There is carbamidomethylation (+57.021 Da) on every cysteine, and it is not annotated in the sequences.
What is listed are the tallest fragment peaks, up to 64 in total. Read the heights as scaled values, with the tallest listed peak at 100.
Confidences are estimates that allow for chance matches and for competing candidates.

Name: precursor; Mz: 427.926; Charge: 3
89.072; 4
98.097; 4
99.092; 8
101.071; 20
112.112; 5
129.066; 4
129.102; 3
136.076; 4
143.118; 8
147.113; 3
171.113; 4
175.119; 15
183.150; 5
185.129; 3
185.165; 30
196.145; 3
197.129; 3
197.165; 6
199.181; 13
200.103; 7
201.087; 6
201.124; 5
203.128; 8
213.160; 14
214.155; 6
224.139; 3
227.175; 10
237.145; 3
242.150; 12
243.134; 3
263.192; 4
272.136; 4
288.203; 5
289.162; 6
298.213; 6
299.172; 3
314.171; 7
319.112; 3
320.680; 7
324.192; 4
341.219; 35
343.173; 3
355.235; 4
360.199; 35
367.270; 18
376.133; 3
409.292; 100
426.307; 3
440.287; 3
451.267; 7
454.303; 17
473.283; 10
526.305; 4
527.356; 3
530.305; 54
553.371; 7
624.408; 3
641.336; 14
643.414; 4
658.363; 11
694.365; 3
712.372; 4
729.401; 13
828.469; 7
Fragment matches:
  101.071 Q immonium
  143.118 int. VA-CO
  171.113 int. VA
  175.119 y1
  185.129 int. LA
  185.165 a2
  200.103 int. AQ
  213.160 b2
  214.155 int. IQ-CO
  237.145 y4 2+
  242.150 int. IQ
  272.136 y2-NH3
  289.162 y2
  299.172 int. VAQ
  324.192 b3-NH3
  341.219 b3
  343.173 y3-NH3
  355.235 int. IQL
  360.199 y3
  426.307 a4
  454.303 b4
  473.283 y4
  530.305 y5
  553.371 b5
  624.408 b6
  641.336 y6-NH3
  658.363 y6
  712.372 y7-NH3
  729.401 y7
  828.469 y8
Best candidate: VIQLVAQGLANR (prob. 0.99)
Modifications: none; Molecular formula: C56H100N18O16; Calculated monoisotopic mass: 1280.7565 Da; Explained intensity: 56%; Bond coverage: 10 of 11; Protein: NarL subfamily (slr1909, P73104); Measured neutral mass: 1280.756 Da; Residues the ladder does not order: V1-I2

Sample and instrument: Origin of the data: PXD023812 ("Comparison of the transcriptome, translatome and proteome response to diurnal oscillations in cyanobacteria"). Biological source: Synechocystis sp. PCC 6803 substr. GT-I. Sample details: strain: PCC 6803 substrain GT-I; material: cells; medium: BG-11; setting: turbidostat photobioreactor, artificial day-night light regime, 7% CO2. The proteins underwent trypsin digestion. Instrument: Q Exactive HF, HCD.